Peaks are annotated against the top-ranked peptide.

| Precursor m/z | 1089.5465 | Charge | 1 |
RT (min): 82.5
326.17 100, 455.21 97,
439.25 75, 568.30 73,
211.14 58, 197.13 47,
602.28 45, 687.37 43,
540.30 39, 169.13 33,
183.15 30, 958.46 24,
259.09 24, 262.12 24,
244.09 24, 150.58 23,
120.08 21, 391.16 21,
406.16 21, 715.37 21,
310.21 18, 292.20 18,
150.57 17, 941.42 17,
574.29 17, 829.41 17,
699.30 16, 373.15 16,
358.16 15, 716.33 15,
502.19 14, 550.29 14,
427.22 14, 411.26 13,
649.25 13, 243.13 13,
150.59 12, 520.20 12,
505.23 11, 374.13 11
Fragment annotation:
120.08: imm F
183.15: a2
211.14: b2
243.13: y2-H2O
310.21: b3
326.17: int. PVE
358.16: int. VEE
373.15: int. EFN-H2O
391.16: int. EFN
406.16: int. EEF
411.26: a4
439.25: b4
455.21: int. PVEE
505.23: y4-NH3
520.20: int. EEFN
540.30: a5
550.29: b5-H2O
568.30: b5
602.28: int. PVEEF
687.37: a6
715.37: b6
716.33: int. PVEEFN
829.41: b7
941.42: b8-NH3
958.46: b8
First choice: LPVEEFNEL (firm, 99%)
Monoisotopic mass: 1088.5390 Da
Explained intensity: 73%
Bonds covered: 7 of 8
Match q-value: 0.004
Organism: Homo sapiens
Residues whose order the peaks leave open: L1-P2

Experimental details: The origin of the sample is Homo sapiens. No protease was used to prepare these peptides. Spectra were acquired by HCD fragmentation; the instrument was Orbitrap Fusion Lumos.